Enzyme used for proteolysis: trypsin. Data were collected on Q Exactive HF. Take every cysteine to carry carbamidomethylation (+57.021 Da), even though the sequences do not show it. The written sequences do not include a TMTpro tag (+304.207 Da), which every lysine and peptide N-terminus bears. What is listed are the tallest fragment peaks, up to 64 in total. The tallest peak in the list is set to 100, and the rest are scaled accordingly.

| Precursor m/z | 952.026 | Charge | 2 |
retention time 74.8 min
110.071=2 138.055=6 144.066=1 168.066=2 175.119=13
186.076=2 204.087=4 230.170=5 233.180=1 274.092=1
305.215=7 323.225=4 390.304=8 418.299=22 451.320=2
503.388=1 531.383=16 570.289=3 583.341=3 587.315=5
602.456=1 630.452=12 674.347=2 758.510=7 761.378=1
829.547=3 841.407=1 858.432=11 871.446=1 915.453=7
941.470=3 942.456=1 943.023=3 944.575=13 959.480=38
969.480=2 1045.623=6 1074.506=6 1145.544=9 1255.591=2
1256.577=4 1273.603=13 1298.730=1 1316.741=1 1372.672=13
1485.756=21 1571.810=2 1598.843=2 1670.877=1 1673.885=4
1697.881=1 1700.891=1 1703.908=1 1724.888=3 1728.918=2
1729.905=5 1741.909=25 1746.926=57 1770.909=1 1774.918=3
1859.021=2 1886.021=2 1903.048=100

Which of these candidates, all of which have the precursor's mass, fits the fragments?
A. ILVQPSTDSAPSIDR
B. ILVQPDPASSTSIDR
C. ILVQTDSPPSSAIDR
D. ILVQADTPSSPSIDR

D (ILVQADTPSSPSIDR). How many b and y ions match? 12 for A, 10 for B, 10 for C and 19 for D.

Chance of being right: 99%
Marked peaks: 175.12 y1, 305.22 intact tag, 390.30 a1, 418.30 b1, 503.39 a2, 531.38 b2, 570.29 y5-NH3, 587.32 y5, 602.46 a3, 630.45 b3, 674.35 y6, 758.51 b4, 761.38 y7, 829.55 b5, 841.41 y8-NH3, 858.43 y8, 941.47 y9-H2O, 942.46 y9-NH3, 943.02 precursor-H2O++, 944.58 b6, 959.48 y9, 1045.62 b7, 1074.51 y10, 1145.54 y11, 1255.59 y12-H2O, 1256.58 y12-NH3, 1273.60 y12, 1298.73 b10-H2O, 1316.74 b10, 1372.67 y13, 1485.76 y14, 1903.05 precursor